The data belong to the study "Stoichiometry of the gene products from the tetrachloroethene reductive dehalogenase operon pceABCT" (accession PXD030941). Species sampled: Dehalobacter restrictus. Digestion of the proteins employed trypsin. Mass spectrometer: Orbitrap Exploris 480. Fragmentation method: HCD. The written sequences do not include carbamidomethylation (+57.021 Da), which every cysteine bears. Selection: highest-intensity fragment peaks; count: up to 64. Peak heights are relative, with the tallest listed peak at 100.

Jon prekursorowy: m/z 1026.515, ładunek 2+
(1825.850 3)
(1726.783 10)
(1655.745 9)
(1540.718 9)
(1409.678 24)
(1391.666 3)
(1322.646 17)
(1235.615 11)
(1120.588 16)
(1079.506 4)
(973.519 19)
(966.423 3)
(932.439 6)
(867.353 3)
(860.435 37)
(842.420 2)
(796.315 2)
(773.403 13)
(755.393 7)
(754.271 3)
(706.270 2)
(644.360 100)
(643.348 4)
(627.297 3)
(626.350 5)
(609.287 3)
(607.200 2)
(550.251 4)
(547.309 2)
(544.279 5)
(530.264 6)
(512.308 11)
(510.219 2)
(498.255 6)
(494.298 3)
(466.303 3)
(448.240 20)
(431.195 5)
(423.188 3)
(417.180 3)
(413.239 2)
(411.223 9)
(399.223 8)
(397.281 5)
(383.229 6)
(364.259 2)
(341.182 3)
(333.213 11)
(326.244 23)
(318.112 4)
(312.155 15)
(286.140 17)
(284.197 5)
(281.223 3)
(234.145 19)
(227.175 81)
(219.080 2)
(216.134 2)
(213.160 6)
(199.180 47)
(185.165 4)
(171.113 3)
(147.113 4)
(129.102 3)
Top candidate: ILVADMSSDFLSEPVDVSK, confident
Formula: C90H146N20O32S
Theoretical neutral mass: 2051.0133 Da
Matched intensity: 90%
Cleavages seen: 17 of 18
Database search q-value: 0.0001
Protein match: Phosphoserine aminotransferase (serC, A0A857DEW4)
Protein positions: 167-185
Observed mass: 2051.015 Da
Residues the ladder does not order: none
Peak assignments: 129.102 (y(1)-18); 147.113 (y(1)); 171.113 (int(VA)); 185.165 (int(LV-28)); 199.180 (a(2)); 213.160 (int(LV)); 216.134 (y(2)-18); 219.080 (int(MS)); 227.175 (b(2)); 234.145 (y(2)); 284.197 (int(LVA)); 286.140 (int(VAD)); 312.155 (int(PVD)); 318.112 (int(ADM)); 326.244 (b(3)); 333.213 (y(3)); 397.281 (b(4)); 399.223 (int(LVAD)); 411.223 (int(PVDV)); 417.180 (int(VADM)); 448.240 (y(4)); 494.298 (b(5)-18); 498.255 (int(PVDVS)); 512.308 (b(5)); 547.309 (y(5)); 626.350 (y(6)-18); 643.348 (b(6)); 644.360 (y(6)); 755.393 (y(7)-18); 773.403 (y(7)); 842.420 (y(8)-18); 860.435 (y(8)); 932.439 (b(9)); 973.519 (y(9)); 1079.506 (b(10)); 1120.588 (y(10)); 1235.615 (y(11)); 1322.646 (y(12)); 1391.666 (y(13)-18); 1409.678 (y(13)); 1540.718 (y(14)); 1655.745 (y(15)); 1726.783 (y(16)); 1825.850 (y(17))